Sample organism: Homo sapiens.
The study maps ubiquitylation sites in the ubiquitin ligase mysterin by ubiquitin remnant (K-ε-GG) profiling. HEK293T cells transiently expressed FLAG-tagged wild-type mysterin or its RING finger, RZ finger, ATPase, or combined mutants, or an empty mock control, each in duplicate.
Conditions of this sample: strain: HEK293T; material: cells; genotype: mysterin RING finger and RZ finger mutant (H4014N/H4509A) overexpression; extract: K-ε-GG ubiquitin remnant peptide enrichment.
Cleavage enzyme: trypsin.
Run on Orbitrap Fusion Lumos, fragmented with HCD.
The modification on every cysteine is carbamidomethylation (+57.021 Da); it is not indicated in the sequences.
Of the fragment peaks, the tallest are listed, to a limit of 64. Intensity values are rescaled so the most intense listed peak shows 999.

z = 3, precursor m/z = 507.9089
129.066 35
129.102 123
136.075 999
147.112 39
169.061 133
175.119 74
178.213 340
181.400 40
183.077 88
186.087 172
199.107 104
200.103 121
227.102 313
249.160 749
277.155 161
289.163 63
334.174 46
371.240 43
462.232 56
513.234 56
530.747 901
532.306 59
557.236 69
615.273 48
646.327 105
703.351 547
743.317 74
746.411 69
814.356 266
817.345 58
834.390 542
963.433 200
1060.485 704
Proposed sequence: YLGQPEMGDK(gg)NR (prob. 99%)
Modifications: a diglycine remnant of ubiquitin on K10; Calculated monoisotopic mass: 1520.7042 Da; Precursor error: +0.5 ppm; Bond coverage: 9 of 11; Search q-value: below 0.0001; Source protein: Mediator of RNA polymerase II transcription subunit 18 (MED18, Q9BUE0); Precursor neutral mass: 1520.705 Da; Order not shown by the fragments: Y1-L2, D9-K10
What each peak is: 136.075 [Y immonium], 175.119 [y1], 186.087 [int GQ], 199.107 [int PE-28], 227.102 [int PE], 249.160 [a2], 277.155 [b2], 289.163 [y2], 334.174 [b3], 462.232 [b4], 530.747 [y8(2+)], 646.327 [y4], 703.351 [y5], 834.390 [y6], 963.433 [y7], 1060.485 [y8]